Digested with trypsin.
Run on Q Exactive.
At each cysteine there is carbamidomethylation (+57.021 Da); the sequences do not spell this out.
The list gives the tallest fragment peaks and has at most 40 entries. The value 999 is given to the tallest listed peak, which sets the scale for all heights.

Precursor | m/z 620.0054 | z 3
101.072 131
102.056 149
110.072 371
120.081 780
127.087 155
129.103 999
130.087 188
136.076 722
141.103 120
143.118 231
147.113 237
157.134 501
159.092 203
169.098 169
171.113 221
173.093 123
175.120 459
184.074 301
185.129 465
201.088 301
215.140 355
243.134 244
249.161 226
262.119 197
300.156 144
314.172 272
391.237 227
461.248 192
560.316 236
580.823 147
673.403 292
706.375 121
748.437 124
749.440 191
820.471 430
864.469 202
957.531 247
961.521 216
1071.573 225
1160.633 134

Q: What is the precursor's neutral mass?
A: First m/z − 1.00728, then × 3: 1856.994 Da.

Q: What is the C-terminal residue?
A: That is arginine (R).

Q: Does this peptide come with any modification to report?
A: No, there is none to report.

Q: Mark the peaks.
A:
ion	m/z
y1	175.120
y4	461.248
y5	560.316
y6	673.403
y7	820.471
y8	957.531
y9	1071.573
b2	185.129
b3	314.172
a2	157.134
immonium Q	101.072
immonium E	102.056
immonium H	110.072
immonium F	120.081

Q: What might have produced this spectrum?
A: IAELFNVNHFIVSQAR
Confidence: 0.99
Next best: none close

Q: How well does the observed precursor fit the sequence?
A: The theoretical m/z is 620.0038, which gives an error of +2.5 ppm.